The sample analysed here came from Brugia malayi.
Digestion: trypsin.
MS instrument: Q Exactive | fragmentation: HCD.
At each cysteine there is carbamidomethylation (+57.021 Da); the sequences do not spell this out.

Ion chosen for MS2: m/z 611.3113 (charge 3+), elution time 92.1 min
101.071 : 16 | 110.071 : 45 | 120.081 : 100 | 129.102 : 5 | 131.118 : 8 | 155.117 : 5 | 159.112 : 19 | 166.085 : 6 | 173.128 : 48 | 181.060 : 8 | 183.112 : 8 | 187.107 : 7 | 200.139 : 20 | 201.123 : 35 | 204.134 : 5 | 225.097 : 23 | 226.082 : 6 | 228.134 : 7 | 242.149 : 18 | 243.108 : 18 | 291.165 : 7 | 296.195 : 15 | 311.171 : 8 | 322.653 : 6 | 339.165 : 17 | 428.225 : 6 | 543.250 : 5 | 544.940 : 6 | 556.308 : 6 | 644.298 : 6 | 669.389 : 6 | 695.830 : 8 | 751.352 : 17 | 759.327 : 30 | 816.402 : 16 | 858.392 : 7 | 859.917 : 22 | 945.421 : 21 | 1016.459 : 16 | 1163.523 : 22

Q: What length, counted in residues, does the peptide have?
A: Residue count: 17.

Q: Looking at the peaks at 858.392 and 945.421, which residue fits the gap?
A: With a residue mass of 87.032, serine (S) matches the gap of 87.029.

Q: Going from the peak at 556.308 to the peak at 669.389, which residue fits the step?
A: The interval measures 113.081 and matches leucine or isoleucine (L/I), residue mass 113.084.

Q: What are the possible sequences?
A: LSLQNIFASVDTDHSGK
Conf.: 99%
Other possibilities: n/a

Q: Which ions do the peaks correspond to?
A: 120.081 = F immonium, 173.128 = a2, 110.071 = H immonium, 201.123 = b2, 759.327 = y7, 225.097 = int HS, 859.917 = y16 2+, 1163.523 = y11, 945.421 = y9, 200.139 = int NI-CO, 242.149 = int LQ, 243.108 = int QN, 751.352 = y14-NH3 2+, 101.071 = Q immonium, 816.402 = y15 2+, 1016.459 = y10, 296.195 = b3-H2O, 183.112 = b2-H2O, 695.830 = y13 2+, 291.165 = y3, 187.107 = y2-NH3, 228.134 = int NI, 858.392 = y8, 644.298 = y6, 322.653 = y6 2+, 669.389 = b6, 428.225 = y4, 556.308 = b5, 129.102 = y1-H2O, 543.250 = y5, 204.134 = y2

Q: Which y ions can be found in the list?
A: y2, y3, y4, y5, y6, y7, y8, y9, y10, y11, y13, y15 and y16.

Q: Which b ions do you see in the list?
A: b2, b5 and b6.

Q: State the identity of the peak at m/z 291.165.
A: That peak, m/z 291.165, is y3: the last 3 residues (SGK), charge 1+.

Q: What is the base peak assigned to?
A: The signal at m/z 120.081 corresponds to F immonium, namely the immonium ion of phenylalanine.